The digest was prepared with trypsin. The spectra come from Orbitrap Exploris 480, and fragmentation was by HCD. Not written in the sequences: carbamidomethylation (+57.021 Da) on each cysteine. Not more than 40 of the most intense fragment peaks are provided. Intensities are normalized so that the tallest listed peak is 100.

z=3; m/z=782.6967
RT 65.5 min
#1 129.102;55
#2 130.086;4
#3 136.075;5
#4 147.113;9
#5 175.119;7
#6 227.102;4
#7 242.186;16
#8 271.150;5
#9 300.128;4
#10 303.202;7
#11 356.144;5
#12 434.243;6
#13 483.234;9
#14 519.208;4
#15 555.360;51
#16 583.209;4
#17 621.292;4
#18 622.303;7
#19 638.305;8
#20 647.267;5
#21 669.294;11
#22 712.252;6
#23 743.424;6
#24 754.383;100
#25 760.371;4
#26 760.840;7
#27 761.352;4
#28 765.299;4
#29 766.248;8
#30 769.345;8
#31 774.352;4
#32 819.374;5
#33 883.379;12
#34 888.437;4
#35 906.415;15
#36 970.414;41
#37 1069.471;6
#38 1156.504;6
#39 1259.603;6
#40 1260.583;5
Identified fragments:
mz,ion
129.102,y1-H2O
970.414,y9
242.186,b2
906.415,y9-CH4SO
883.379,y8
147.113,y1
769.345,y7
622.303,y6
303.202,y3
1156.504,y11
1259.603,b12-H2O
434.243,y4
1069.471,y10
647.267,internal PEEYQ
356.144,internal PEE
136.075,imm. Y
1260.583,b12-NH3
888.437,b7
519.208,internal PEEY
130.086,y1-NH3
Best match: LKPEEYQGGTSSVSNM[+15.9949]GMMGVK
ID confidence: 0.70
Not ruled out: LKPEEYQGGTSSVSNMGM[+15.9949]MGVK (0.30)
Localization is not certain.